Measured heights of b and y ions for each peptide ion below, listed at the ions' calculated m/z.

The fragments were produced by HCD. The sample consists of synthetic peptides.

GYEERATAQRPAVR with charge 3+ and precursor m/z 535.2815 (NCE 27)
175.119/566 <y1>
221.092/279 <b2>
221.642/90 <y4++>
399.241/52 <y7++>
439.704/66 <b8++>
442.277/498 <y4>
449.764/53 <y8++>
485.283/184 <y9++>
581.784/660 <b10++>
635.278/49 <b5>
665.829/150 <b12++>
715.363/999 <b13++>

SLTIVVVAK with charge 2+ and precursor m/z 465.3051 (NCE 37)
147.113/999 <y1>
201.123/770 <b2>
218.150/749 <y2>
302.171/72 <b3>
317.218/763 <y3>
416.287/501 <y4>
515.355/655 <y5>
628.439/209 <y6>
729.487/641 <y7>

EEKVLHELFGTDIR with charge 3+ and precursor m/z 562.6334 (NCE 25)
175.119/29 <y1>
259.092/44 <b2>
281.153/4 <y5++>
288.203/999 <y2>
354.687/45 <y6++>
368.703/41 <b6++>
387.187/5 <b3>
403.230/30 <y3>
411.229/14 <y7++>
433.224/155 <b7++>
486.256/17 <b4>
489.766/131 <b8++>
504.278/54 <y4>
544.280/93 <y9++>
561.299/481 <y5>
563.301/348 <b9++>
591.811/25 <b10++>
599.340/19 <b5>
600.822/81 <y10++>
642.335/13 <b11++>
650.356/93 <y11++>
699.849/310 <b12++>
708.367/571 <y6>
714.404/159 <y12++>
736.399/51 <b6>
756.391/4 <b13++>
778.925/13 <y13++>
821.452/211 <y7>
865.441/30 <b7>
950.494/86 <y8>
978.525/25 <b8>
1087.553/4 <y9>
1125.594/3 <b9>

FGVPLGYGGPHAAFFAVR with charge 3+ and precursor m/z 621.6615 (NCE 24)
175.119/12 <y1>
205.097/166 <b2>
274.187/1 <y2>
304.166/91 <b3>
345.224/4 <y3>
401.218/5 <b4>
492.293/7 <y4>
508.277/6 <y9++>
514.302/8 <b5>
536.788/5 <y10++>
565.299/27 <y11++>
571.324/3 <b6>
612.812/3 <b13++>
639.361/10 <y5>
646.830/19 <y12++>
675.341/200 <y13++>
710.398/17 <y6>
731.883/91 <y14++>
780.410/999 <y15++>
829.944/21 <y16++>
858.454/32 <y17++>
1015.547/10 <y9>
1072.569/4 <y10>
1129.590/11 <y11>
1349.675/4 <y13>

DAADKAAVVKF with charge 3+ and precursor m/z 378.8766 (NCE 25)
166.086/262 <y1>
187.071/448 <b2>
197.128/29 <y3++>
246.663/72 <y4++>
258.108/21 <b3>
286.637/20 <b6++>
294.181/394 <y2>
373.135/24 <b4>
381.747/189 <y7++>
393.250/303 <y3>
439.261/248 <y8++>
474.779/999 <y9++>
485.272/73 <b10++>
492.318/182 <y4>
501.230/18 <b5>
510.298/86 <y10++>
563.355/159 <y5>
572.267/112 <b6>
634.392/224 <y6>
643.305/130 <b7>
762.487/47 <y7>

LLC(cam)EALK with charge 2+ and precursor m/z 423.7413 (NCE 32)
147.113/356 <y1>
227.175/157 <b2>
260.197/106 <y2>
331.234/184 <y3>
460.277/98 <y4>
620.307/999 <y5>
733.391/524 <y6>

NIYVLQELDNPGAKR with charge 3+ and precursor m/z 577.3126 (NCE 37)
175.119/328 <y1>
228.134/562 <b2>
264.666/175 <y5++>
303.214/82 <y2>
321.688/91 <y6++>
374.251/55 <y3>
379.201/15 <y7++>
391.198/337 <b3>
431.272/150 <y4>
435.743/64 <y8++>
490.266/68 <b4>
500.265/63 <y9++>
528.325/945 <y5>
564.294/114 <y10++>
620.836/270 <y11++>
642.368/995 <y6>
670.370/72 <y12++>
751.902/73 <y13++>
757.395/717 <y7>
870.479/744 <y8>
999.522/999 <y9>
1127.580/385 <y10>
1240.664/313 <y11>

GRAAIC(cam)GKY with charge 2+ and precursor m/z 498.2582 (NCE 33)
182.081/120 <y1>
214.130/54 <b2>
235.148/8 <b5++>
285.167/22 <b3>
310.176/125 <y2>
315.163/16 <b6++>
343.674/7 <b7++>
356.204/163 <b4>
367.198/75 <y3>
407.721/36 <b8++>
469.288/567 <b5>
527.228/89 <y4>
629.319/552 <b6>
640.312/18 <y5>
686.340/999 <b7>
711.349/11 <y6>
782.387/27 <y7>
814.435/158 <b8>

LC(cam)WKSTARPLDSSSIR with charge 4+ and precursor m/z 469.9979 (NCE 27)
175.119/191 <y1>
274.122/110 <b2>
275.153/33 <y5++>
288.203/41 <y2>
294.652/42 <b4++>
344.193/48 <y9+++>
375.235/183 <y3>
389.209/28 <y7++>
443.564/46 <b11+++>
462.267/110 <y4>
501.586/20 <b13+++>
515.786/52 <y9++>
535.290/279 <y14+++>
551.304/97 <y10++>
588.296/33 <b4>
588.633/999 <y15+++>
601.828/103 <y11++>
645.344/404 <y12++>
664.326/32 <y6>
664.843/182 <b11++>
708.359/97 <b12++>
709.392/93 <y13++>
751.875/73 <b13++>

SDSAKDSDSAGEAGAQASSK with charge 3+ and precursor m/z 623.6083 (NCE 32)
147.113/27 <y1>
203.066/153 <b2>
234.145/61 <y2>
260.640/20 <y5++>
290.098/27 <b3>
321.177/129 <y3>
324.669/16 <y7++>
360.188/90 <y8++>
361.135/26 <b4>
392.214/151 <y4>
447.178/57 <b9++>
482.696/30 <b10++>
489.230/40 <b5>
511.207/77 <b11++>
520.273/125 <y5>
575.728/74 <b12++>
591.310/183 <y6>
604.257/107 <b6>
611.247/30 <b13++>
648.331/999 <y7>
691.289/67 <b7>
719.368/671 <y8>
754.845/22 <y16++>
806.316/90 <b8>
833.879/31 <y18++>
848.411/75 <y9>
893.348/165 <b9>
905.432/242 <y10>
964.385/162 <b10>
1021.407/196 <b11>
1150.449/69 <b12>

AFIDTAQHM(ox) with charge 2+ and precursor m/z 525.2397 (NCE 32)
166.053/81 <y1>
219.113/840 <b2>
303.112/662 <y2>
332.197/39 <b3>
416.187/36 <y7++>
431.171/93 <y3>
447.224/20 <b4>
502.208/191 <y4>
548.271/11 <b5>
603.255/423 <y5>
718.282/999 <y6>
831.367/606 <y7>

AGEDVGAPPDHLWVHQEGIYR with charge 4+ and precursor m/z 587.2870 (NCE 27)
129.066/69 <b2>
175.119/9 <y1>
258.108/61 <b3>
338.182/5 <y2>
373.135/112 <b4>
383.198/6 <y6++>
451.728/29 <y7++>
472.204/59 <b5>
479.918/9 <y11+++>
508.288/19 <y4>
529.225/16 <b6>
550.611/24 <y13+++>
582.962/999 <y14+++>
594.301/15 <y9++>
600.262/13 <b7>
606.641/61 <y15+++>
625.648/380 <y16+++>
637.330/22 <y5>
650.844/13 <y10++>
658.671/106 <y17+++>
697.013/69 <y18+++>
719.373/24 <y11++>
740.027/12 <y19+++>
759.035/15 <y20+++>
765.389/24 <y6>
776.886/13 <y12++>
791.376/4 <b15++>
825.413/90 <y13++>
873.939/226 <y14++>
902.448/12 <y7>
909.458/10 <y15++>
937.968/60 <y16++>
987.503/4 <y17++>
1001.516/4 <y8>
1187.596/8 <y9>

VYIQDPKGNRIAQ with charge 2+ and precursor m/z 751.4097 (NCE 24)
147.076/55 <y1>
218.114/46 <y2>
263.139/604 <b2>
331.198/35 <y3>
376.223/262 <b3>
442.259/202 <y8++>
487.299/26 <y4>
499.773/37 <y9++>
504.282/93 <b4>
563.802/250 <y10++>
586.315/68 <b10++>
619.309/639 <b5>
620.344/699 <y11++>
642.857/151 <b11++>
658.363/163 <y6>
678.375/316 <b12++>
701.875/220 <y12++>
716.361/9 <b6>
786.458/28 <y7>
844.456/19 <b7>
883.511/999 <y8>
901.478/10 <b8>
998.538/171 <y9>
1015.521/13 <b9>
1126.596/120 <y10>
1171.622/8 <b10>
1239.680/56 <y11>
1284.706/9 <b11>
1355.743/18 <b12>